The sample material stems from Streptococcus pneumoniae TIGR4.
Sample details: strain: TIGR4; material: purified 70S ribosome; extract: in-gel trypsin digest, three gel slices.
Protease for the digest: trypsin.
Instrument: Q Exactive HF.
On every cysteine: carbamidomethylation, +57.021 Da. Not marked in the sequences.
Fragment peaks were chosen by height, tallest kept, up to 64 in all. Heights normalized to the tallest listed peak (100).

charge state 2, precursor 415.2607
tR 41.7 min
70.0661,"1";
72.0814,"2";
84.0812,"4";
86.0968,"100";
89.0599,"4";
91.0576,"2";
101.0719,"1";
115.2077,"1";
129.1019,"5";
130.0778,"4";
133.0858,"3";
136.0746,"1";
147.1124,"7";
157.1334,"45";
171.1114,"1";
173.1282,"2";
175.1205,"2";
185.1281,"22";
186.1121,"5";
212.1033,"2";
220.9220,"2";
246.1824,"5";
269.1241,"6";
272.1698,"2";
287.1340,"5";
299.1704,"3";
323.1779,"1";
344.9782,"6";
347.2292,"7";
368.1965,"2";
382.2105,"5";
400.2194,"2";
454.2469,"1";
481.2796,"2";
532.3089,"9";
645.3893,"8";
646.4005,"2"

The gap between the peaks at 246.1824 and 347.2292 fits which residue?
That is a gap of 101.0468, so it matches threonine (T) (residue mass 101.0477).

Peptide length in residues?
The peptide has 8 residues.

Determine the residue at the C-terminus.
Lysine (K).

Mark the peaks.
147.1124: y1+ +K; 246.1824: y2+ +V; 347.2292: y3+ +T; 532.3089: y5+ +GQ; 645.3893: y6+ +L; 185.1281: b2+ +LA; 129.1019: y1-H2O+; 157.1334: a2+; 171.1114: internal-LG; 269.1241: internal-GQT-H2O; 287.1340: internal-GQT; 299.1704: internal-LGQ; 400.2194: internal-LGQT; 72.0814: Imm-V; 84.0812: Imm-K-NH3; 86.0968: Imm-L/I; 101.0719: Imm-Q

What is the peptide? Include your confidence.
  LALGQTVK (confidence 0.98)

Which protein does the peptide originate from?
NADH oxidase (nox, A0A0H2UQZ4), residues 221 to 228.

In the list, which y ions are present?
y1, y2, y3, y5 and y6.

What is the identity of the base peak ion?
The peak at m/z 86.0968 comes from Imm-L/I, that is, the immonium ion of leucine or isoleucine.

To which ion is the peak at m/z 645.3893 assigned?
You are looking at y6+ at m/z 645.3893, which corresponds to the last 6 residues (LGQTVK), charge 1+.